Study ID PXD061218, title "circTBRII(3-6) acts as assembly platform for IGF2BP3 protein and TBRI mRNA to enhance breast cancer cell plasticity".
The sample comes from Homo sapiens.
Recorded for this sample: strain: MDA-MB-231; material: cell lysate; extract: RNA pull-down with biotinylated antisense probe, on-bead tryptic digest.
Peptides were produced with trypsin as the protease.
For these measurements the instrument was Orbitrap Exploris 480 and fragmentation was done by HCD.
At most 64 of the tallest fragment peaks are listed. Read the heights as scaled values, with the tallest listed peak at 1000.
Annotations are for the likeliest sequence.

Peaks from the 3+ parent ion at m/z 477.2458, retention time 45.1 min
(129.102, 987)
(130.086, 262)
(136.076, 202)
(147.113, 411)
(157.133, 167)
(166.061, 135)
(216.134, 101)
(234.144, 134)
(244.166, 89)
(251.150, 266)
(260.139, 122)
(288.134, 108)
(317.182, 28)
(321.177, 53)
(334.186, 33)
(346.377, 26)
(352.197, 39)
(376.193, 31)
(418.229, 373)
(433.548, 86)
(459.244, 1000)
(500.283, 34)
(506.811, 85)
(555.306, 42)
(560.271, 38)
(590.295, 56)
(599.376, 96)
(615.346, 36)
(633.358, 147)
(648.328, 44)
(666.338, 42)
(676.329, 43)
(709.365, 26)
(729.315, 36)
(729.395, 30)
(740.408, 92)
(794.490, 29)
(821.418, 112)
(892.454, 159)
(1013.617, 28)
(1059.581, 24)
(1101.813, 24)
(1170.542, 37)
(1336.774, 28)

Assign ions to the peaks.
y1-H2O 129.102
y1 147.113
y4 418.229
b2 251.150
y1-NH3 130.086
y9 892.454
y6 633.358
y2 234.144
y8 821.418
y2-H2O 216.134
y11^2+ 590.295
y3 321.177
b6-H2O 648.328
b6 666.338
b3 352.197
y6-H2O 615.346
b3-H2O 334.186
y6^2+ 317.182

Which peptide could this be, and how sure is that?
  LHTWAGMSKPSSK, 99%